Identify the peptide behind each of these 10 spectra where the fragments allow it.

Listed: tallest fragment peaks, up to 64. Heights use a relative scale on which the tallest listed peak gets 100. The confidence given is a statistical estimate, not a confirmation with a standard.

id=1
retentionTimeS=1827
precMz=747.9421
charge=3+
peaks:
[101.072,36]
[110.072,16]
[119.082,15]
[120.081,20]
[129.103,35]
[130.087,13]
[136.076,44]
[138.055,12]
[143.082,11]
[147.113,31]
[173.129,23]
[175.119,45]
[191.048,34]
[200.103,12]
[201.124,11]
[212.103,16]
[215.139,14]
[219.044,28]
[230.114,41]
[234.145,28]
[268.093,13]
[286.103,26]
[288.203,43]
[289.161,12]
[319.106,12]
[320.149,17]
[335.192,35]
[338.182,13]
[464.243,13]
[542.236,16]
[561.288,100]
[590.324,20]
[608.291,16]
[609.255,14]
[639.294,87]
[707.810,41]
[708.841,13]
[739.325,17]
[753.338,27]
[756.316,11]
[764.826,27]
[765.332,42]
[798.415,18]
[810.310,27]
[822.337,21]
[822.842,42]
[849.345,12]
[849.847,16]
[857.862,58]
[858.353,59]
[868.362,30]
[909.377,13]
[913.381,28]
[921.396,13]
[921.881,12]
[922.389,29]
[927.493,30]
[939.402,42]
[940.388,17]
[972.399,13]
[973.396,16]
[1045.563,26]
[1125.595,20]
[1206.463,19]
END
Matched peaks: nothing assigned
Proposed peptide: unassigned

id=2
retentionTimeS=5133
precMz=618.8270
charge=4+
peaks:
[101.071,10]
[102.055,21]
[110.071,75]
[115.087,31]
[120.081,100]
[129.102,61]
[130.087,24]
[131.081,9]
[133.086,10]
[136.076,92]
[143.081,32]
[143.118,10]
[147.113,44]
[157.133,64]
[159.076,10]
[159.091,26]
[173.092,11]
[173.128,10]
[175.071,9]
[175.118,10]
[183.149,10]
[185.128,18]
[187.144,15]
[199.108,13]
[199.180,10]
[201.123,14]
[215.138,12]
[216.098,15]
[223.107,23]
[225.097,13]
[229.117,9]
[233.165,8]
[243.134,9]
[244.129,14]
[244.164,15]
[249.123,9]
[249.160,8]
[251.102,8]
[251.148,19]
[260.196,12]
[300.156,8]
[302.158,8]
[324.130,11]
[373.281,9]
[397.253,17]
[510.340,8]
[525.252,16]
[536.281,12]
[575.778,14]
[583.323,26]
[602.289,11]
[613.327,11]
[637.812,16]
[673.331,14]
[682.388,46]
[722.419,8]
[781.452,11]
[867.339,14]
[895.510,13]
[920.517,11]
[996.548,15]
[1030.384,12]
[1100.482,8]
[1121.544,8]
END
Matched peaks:
147.11  y1 +K
260.20  y2 +L
397.25  y3 +H
583.32  y5 +AD
682.39  y6 +V
781.45  y7 +V
996.55  y9 +TN
143.08  b2 +AA
244.13  b3 +T
129.10  y1-18
130.09  y1-17
637.81  b12-18^2
673.33  b13-18^2
115.09  a2
300.16  int(IDA)
324.13  int(ADH)
110.07  immonium H
120.08  immonium F
Proposed peptide: AATPNDHPLFIDALTNVVADHLK (90%)
Elemental formula: C111H174N30O34
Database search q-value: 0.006
Order taken from the database: P4-L14, T15-N16, A19-D20

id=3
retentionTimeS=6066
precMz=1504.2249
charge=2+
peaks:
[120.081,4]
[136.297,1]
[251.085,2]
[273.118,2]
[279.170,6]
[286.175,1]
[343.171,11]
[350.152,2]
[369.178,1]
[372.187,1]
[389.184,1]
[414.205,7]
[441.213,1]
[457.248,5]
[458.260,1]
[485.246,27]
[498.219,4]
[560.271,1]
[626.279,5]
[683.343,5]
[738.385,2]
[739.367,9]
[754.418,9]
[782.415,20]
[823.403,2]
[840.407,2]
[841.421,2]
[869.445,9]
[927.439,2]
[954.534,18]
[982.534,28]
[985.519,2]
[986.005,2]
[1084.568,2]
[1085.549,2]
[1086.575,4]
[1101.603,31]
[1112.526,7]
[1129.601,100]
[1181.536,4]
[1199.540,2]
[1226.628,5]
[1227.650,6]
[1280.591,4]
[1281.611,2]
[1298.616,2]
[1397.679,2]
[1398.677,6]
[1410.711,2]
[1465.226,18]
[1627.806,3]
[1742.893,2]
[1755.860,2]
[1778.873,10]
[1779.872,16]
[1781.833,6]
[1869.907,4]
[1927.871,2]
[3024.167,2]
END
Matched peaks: nothing assigned
Proposed peptide: not identified

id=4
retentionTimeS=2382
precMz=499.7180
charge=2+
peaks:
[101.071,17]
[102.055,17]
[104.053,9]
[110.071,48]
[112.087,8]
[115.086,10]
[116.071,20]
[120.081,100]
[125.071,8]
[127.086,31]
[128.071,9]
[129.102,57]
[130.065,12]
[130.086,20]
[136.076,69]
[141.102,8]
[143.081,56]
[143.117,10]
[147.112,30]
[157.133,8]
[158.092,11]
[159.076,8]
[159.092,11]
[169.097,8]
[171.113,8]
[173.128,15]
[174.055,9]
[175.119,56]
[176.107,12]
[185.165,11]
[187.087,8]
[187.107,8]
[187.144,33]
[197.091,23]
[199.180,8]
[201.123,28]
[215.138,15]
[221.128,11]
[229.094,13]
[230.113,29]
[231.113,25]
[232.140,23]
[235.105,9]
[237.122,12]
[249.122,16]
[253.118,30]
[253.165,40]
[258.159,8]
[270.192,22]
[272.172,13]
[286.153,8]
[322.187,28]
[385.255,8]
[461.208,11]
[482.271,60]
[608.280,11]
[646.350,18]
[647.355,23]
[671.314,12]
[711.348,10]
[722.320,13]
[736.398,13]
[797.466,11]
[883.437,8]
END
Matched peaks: nothing assigned
Proposed peptide: unidentified

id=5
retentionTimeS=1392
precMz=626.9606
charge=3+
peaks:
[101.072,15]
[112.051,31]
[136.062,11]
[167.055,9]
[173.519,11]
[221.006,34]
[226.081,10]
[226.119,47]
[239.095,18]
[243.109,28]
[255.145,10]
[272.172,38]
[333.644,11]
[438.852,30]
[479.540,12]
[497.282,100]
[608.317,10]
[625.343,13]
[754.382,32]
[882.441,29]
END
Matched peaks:
272.17  y2 +PR
497.28  y4 +PQ
625.34  y5 +Q
754.38  y6 +E
882.44  y7 +Q
243.11  b2 +QN
255.15  y2-17
608.32  y5-17
226.08  b2-17
101.07  a1
226.12  int(PQ)
Proposed peptide: QNPQESAQNQEQPQPR (90%)
Elemental formula: C75H119N27O30
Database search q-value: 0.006
Order taken from the database: Q1-N2, P3-N9, P13-Q14, P15-R16

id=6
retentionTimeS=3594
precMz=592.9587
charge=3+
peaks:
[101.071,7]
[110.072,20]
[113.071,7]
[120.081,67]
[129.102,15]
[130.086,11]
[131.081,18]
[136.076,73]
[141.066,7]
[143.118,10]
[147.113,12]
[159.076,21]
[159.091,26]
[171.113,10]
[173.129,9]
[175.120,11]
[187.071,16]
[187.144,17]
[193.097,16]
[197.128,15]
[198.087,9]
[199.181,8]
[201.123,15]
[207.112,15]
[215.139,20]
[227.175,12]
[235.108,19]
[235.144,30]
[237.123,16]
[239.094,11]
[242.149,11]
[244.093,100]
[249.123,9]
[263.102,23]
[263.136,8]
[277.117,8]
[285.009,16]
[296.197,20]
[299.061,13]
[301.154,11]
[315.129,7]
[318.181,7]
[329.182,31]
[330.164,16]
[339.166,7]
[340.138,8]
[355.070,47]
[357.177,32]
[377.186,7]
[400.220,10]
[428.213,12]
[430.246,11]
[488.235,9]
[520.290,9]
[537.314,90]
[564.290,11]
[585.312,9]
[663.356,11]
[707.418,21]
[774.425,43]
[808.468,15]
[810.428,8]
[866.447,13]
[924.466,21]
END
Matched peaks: nothing assigned
Proposed peptide: unknown

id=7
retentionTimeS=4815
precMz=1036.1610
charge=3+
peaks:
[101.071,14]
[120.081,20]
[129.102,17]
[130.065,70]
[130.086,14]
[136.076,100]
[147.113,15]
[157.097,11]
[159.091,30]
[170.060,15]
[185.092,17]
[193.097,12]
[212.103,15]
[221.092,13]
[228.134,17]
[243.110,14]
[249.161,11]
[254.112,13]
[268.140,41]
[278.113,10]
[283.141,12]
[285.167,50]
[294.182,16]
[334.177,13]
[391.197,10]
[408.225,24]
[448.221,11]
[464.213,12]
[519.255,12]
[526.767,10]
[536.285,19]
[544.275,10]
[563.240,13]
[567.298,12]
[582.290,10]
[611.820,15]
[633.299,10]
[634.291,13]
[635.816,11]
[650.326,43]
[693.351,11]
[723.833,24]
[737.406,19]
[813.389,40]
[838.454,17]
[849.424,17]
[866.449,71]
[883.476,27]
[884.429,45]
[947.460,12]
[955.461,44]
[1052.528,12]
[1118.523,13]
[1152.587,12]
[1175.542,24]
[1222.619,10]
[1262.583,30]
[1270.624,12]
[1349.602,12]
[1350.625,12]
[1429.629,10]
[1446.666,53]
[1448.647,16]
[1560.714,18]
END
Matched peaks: nothing assigned
Proposed peptide: no confident match

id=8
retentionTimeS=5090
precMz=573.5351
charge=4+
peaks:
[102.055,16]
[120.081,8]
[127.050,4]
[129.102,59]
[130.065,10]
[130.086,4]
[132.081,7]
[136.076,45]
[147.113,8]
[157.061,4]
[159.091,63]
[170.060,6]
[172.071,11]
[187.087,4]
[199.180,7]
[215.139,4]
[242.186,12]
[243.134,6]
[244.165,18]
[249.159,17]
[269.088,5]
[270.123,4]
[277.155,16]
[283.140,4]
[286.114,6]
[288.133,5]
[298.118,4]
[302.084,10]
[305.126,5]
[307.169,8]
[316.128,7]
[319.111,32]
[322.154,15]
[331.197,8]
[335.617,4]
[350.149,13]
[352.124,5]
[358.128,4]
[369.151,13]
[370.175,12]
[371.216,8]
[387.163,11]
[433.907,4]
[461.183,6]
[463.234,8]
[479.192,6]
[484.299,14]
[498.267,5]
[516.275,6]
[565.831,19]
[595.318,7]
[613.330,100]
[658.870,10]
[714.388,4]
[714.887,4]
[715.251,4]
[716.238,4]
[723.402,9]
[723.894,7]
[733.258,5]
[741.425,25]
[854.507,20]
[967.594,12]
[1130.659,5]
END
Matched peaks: nothing assigned
Proposed peptide: unknown

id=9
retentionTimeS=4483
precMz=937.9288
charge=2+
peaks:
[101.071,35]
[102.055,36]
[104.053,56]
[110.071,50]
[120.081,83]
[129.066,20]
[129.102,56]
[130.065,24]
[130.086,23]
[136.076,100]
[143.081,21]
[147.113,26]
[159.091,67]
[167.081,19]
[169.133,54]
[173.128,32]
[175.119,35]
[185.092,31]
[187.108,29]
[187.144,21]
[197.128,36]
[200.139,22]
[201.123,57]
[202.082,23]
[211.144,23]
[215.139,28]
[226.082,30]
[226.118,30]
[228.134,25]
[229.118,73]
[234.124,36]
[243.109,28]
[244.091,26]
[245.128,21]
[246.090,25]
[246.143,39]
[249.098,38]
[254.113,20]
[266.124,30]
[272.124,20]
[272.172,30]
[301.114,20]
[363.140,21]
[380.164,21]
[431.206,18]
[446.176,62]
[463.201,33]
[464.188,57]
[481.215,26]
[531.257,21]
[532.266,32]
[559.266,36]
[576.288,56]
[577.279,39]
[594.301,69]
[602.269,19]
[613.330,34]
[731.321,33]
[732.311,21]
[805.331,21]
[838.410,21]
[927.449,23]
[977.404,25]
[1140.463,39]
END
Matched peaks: nothing assigned
Proposed peptide: unassigned

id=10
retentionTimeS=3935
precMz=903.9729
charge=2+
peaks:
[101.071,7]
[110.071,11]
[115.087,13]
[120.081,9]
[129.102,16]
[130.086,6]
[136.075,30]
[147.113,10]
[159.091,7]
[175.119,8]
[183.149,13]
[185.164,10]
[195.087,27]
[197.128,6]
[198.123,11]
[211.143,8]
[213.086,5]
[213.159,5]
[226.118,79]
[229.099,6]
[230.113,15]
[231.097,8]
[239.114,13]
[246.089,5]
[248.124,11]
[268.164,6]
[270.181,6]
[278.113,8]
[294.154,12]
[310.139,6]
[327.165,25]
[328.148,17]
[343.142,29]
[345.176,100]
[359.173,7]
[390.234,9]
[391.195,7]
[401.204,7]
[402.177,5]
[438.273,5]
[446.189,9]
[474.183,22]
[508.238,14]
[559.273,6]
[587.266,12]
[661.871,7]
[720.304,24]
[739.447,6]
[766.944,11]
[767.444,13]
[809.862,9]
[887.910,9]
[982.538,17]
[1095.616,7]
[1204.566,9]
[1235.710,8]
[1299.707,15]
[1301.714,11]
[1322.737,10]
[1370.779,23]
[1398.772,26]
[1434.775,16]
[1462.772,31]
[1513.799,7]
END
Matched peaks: nothing assigned
Proposed peptide: no reliable match

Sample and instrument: Sampled organism(s): Drosophila melanogaster. Cleavage enzyme: trypsin. The instrument in this experiment was Q Exactive; ions were fragmented by HCD.